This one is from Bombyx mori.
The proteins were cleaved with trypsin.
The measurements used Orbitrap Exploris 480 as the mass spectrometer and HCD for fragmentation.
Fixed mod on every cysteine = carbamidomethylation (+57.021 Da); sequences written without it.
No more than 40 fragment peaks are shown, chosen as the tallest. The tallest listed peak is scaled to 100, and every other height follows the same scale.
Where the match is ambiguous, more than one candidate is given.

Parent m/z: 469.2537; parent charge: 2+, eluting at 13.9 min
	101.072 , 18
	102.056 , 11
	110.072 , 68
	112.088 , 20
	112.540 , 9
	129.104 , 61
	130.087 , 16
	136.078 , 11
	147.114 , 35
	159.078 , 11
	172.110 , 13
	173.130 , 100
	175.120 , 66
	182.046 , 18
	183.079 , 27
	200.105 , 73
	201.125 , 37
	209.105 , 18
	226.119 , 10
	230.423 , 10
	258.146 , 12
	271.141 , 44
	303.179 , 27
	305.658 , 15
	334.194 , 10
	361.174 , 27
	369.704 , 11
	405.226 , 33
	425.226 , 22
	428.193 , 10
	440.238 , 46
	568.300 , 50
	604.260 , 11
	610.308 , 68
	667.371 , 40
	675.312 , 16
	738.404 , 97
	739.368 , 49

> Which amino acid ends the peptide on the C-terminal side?
Arginine (R).

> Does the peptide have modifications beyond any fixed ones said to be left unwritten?
No modifications to list.

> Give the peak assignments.
175.120 → y1 +R
303.179 → y3 +GA
440.238 → y4 +H
568.300 → y5 +Q
667.371 → y6 +V
738.404 → y7 +A
369.704 → y7^2
200.105 → b2 +AQ
271.141 → b3 +A
425.226 → y8-NH3^2
183.079 → b2-NH3
172.110 → a2
101.072 → imm. Q
110.072 → imm. H
112.088 → imm. R-NH3

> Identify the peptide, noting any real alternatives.
AQAVQHGAR
Match confidence: very strong

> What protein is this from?
Perilipin (692833, Q2F665), residues 181 to 189.